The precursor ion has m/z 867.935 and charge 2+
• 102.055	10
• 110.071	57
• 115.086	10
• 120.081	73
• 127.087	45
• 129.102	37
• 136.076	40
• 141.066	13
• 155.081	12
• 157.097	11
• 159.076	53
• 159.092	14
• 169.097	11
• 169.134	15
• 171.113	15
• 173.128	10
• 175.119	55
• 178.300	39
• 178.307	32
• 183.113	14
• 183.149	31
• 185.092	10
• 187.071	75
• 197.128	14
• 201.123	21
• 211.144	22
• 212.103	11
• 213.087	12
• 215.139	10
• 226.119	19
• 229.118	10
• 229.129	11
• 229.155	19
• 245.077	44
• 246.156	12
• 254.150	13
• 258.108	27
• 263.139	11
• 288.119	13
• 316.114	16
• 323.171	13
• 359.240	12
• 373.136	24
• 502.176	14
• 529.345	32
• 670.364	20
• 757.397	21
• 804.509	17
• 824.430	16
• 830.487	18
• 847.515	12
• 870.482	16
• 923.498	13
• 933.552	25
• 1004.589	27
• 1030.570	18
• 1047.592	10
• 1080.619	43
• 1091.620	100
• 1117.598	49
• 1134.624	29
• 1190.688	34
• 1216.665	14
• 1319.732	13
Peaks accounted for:
immonium E 102.055
immonium F 120.081
a2 159.076
y1 175.119
b2 187.071
y2-17 229.129
y2 246.156
b3 258.108
SAE internal 288.119
ADE internal 316.114
y3 359.240
b4 373.136
b5 502.176
y5 529.345
y7-17 830.487
y7 847.515
y9-17 1030.570
y9 1047.592
y10-17 1117.598
y10 1134.624
y11-17 1216.665
Call: DAADEVSAEFK[Carbamyl]GLLAR
Estimated probability: 30%
Measured neutral mass: 1733.855 Da

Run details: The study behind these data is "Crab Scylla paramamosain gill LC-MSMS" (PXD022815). The sample was taken from Scylla paramamosain. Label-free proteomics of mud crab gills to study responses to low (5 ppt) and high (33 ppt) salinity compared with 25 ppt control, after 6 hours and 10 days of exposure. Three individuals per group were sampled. Gill proteins extracted with 8 M urea and sonication, cleaned up, separated by SDS-PAGE in five fractions, in-gel trypsin digestion, fractions pooled; C18 nanoLC with 194 min gradient on Orbitrap Fusion Lumos, DDA HCD; MaxQuant LFQ. The protein sample was treated with trypsin for digestion. Instrument used: Orbitrap Fusion Lumos. Fragmentation used: HCD.